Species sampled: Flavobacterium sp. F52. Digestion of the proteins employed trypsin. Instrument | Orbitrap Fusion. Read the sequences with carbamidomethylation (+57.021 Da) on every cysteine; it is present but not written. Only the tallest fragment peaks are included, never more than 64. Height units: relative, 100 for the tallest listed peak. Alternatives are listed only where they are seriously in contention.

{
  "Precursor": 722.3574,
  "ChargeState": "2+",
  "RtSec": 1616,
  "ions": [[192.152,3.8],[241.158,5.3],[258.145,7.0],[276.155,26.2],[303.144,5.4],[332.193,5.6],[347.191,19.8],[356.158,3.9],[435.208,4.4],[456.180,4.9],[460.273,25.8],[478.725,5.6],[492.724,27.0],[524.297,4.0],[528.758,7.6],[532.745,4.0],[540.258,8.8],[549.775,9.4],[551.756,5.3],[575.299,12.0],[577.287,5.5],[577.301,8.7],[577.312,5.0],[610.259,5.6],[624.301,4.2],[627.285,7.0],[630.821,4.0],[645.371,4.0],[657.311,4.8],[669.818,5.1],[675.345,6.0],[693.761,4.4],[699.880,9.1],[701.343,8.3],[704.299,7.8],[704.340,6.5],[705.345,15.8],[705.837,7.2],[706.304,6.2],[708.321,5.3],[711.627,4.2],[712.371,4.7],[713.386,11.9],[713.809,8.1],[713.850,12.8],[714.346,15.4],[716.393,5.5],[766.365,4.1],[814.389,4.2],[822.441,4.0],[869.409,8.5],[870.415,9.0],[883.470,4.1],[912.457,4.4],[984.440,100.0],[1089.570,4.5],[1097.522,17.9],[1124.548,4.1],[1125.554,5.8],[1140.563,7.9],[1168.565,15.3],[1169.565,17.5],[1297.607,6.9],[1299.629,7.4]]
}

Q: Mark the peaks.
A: 276.155 y_2 +EK; 347.191 y_3 +A; 460.273 y_4 +L; 575.299 y_5 +D; 704.340 y_6 +E; 1124.548 y_10; 540.258 b_4; 627.285 b_5 +S; 869.409 b_7 +IE; 435.208 b_7(2+); 984.440 b_8 +D; 492.724 b_8(2+); 1097.522 b_9 +L; 1168.565 b_10 +A; 1297.607 b_11 +E; 258.145 y_2-H2O; 303.144 b_2-NH3; 610.259 b_5-NH3; 1140.563 a_10; 713.850 precursor-NH3(2+); 714.346 precursor-NH3(2+) iso1; 870.415 b_7 iso1; 1169.565 b_10 iso1

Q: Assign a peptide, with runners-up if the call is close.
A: YRGYSIEDLAEK
Assignment confidence: almost certain, 99%
Not ruled out: none close

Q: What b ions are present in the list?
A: b4, b5, b7, b8, b9, b10 and b11.

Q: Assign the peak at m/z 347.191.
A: m/z 347.191 represents y_3, namely the last 3 residues (AEK), charge 1+.

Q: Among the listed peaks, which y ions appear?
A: y2, y3, y4, y5, y6 and y10.

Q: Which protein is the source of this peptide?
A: Citrate synthase (gltA2, A0AAC9CZS5, Flavobacterium anhuiense), residues 68 to 79; number of other genes with the same peptide: 2.